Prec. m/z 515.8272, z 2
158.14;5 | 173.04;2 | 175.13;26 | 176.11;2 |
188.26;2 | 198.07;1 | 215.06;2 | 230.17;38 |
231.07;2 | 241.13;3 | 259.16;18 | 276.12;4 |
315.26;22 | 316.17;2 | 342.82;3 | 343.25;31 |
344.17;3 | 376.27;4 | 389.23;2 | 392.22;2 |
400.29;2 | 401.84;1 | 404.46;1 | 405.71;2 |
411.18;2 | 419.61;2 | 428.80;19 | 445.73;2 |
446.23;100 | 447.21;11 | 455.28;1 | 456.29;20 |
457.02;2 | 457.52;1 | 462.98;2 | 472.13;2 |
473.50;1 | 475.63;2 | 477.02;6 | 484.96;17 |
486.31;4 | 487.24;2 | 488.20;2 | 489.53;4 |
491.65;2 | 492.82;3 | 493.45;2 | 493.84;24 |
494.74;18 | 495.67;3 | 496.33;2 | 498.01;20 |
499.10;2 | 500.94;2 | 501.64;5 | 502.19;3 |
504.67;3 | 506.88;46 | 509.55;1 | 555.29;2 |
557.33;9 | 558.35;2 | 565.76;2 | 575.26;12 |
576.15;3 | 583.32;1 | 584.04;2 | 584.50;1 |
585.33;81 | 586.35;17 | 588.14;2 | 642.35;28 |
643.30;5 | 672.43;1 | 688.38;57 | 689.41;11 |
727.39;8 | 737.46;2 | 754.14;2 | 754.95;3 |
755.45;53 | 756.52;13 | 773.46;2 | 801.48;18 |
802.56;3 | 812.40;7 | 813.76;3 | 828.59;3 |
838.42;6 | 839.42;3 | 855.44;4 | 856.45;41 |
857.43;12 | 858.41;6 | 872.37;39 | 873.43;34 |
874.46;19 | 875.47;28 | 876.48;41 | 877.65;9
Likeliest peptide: (+229.16)-IIEGLTR
Certainty: weak, 55%
Not ruled out: (+229.16)-ILEGITR - weak, 45%
Mass alone cannot separate the I and L versions.
Measured neutral mass: 1029.640 Da
Interpreted peaks, assuming the first: 175.13 = y(1) +R, 276.12 = y(2) +T, 446.23 = y(4) +GL, 575.26 = y(5) +E, 688.38 = y(6) +I, 343.25 = b(1) +(+229.16)-I, 456.29 = b(2) +I, 585.33 = b(3) +E, 642.35 = b(4) +G, 755.45 = b(5) +L, 856.45 = b(6) +T, 158.14 = y(1)-NH3, 259.16 = y(2)-NH3, 737.46 = b(5)-H2O, 838.42 = b(6)-H2O, 315.26 = a(1), 557.33 = a(3), 506.88 = p-H2O++, 447.21 = y(4) 13C, 576.15 = y(5) 13C, 586.35 = b(3) 13C, 643.30 = b(4) 13C, 689.41 = y(6) 13C, 756.52 = b(5) 13C, 839.42 = b(6)-H2O 13C, 857.43 = b(6) 13C

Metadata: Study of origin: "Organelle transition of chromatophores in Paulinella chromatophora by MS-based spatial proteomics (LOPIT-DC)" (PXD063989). The biological source of the sample is Paulinella chromatophora. Experimental condition: material: cells; channels: 10 differential centrifugation fractions plus whole cell lysate. The proteins underwent trypsin digestion. How were the spectra acquired? On Orbitrap Fusion Lumos, using CID. Fragment tolerance: 0.5 m/z.